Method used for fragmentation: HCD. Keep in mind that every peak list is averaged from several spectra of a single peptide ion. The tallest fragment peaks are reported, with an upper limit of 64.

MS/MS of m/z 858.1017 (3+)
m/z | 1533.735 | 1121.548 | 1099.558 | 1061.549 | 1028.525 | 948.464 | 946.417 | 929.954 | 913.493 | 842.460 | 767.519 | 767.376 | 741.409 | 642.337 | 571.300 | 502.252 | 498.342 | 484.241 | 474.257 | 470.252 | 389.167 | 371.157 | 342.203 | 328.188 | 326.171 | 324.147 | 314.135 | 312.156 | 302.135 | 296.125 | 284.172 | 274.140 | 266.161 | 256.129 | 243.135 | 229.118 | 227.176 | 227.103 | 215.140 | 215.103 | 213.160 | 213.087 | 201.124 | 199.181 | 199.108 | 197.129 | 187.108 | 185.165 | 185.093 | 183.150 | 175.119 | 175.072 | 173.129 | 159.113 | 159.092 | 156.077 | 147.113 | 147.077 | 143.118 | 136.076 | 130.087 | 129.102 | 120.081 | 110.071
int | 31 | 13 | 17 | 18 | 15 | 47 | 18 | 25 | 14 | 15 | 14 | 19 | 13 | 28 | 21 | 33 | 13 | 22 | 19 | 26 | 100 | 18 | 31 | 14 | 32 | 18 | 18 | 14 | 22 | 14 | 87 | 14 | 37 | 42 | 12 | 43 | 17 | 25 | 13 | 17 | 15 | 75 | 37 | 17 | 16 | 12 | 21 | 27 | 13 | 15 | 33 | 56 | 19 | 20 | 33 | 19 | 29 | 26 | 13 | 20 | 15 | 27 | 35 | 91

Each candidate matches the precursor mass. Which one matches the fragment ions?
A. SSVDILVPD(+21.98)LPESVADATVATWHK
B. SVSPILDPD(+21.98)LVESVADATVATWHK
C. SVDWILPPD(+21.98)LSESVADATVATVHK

Answer: A

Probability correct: 0.99
Assignments: {"110.07": "imm. H", "129.10": "y1-H2O", "130.09": "y1-NH3", "147.08": "a2", "147.11": "y1", "159.09": "imm. W", "159.11": "internal-SV-CO", "173.13": "internal-TV-CO", "175.07": "b2", "185.17": "internal-LV-CO", "187.11": "internal-SV", "197.13": "internal-VP", "199.11": "internal-PE-CO", "199.18": "internal-IL-CO", "201.12": "internal-TV", "213.16": "internal-LV", "215.10": "internal-VD", "227.10": "internal-PE", "227.18": "internal-IL", "229.12": "internal-DI", "256.13": "b3-H2O", "266.16": "y2-H2O", "274.14": "b3", "284.17": "y2", "296.13": "internal-PES-H2O", "302.14": "internal-SVD", "314.14": "internal-PES", "324.15": "internal-WH", "328.19": "internal-VDI", "342.20": "internal-DIL", "371.16": "b4-H2O", "389.17": "b4", "470.25": "y3", "474.26": "a5", "484.24": "b5-H2O", "502.25": "b5", "571.30": "y4", "642.34": "y5", "741.41": "y6", "842.46": "y7", "913.49": "y8", "929.95": "y17²⁺", "948.46": "b9", "1028.53": "y9", "1061.55": "b10", "1099.56": "y10"}